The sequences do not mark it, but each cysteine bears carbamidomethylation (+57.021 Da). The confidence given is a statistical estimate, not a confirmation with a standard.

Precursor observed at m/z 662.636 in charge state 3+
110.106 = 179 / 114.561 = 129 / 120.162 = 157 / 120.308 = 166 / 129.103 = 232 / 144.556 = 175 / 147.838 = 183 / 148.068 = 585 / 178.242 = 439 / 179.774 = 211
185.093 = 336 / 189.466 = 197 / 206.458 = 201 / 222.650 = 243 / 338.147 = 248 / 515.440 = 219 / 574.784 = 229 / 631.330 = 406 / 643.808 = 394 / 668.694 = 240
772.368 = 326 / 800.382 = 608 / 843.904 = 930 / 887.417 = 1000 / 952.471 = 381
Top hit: DPSSGQQYSYQEAVDRR
Probability correct: 90%
Modifications: none
Chemical formula: C82H124N26O32
Calculated mass: 1984.8875 Da
Intensity explained: 39%
Backbone bonds with an ion: 4 of 16
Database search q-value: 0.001
Precursor neutral mass: 1984.886 Da
Stretches of unproven order: D1-P2, G5-Q7, Y8-R17
Ion assignments:
* 185.09 = a2
* 643.81 = y10^2
* 800.38 = y13^2
* 843.90 = y14^2
* 887.42 = y15^2

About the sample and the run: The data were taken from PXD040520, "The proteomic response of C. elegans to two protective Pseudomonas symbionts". The origin of the sample is Caenorhabditis elegans. Conditions of this sample: material: whole body; genotype: wild type; treatment: Pseudomonas lurida MYb11; time: 12 h post L4 (young adult); medium: peptone-free medium plates. Enzyme: trypsin. Instrument: Orbitrap Fusion Lumos (fragmentation by HCD).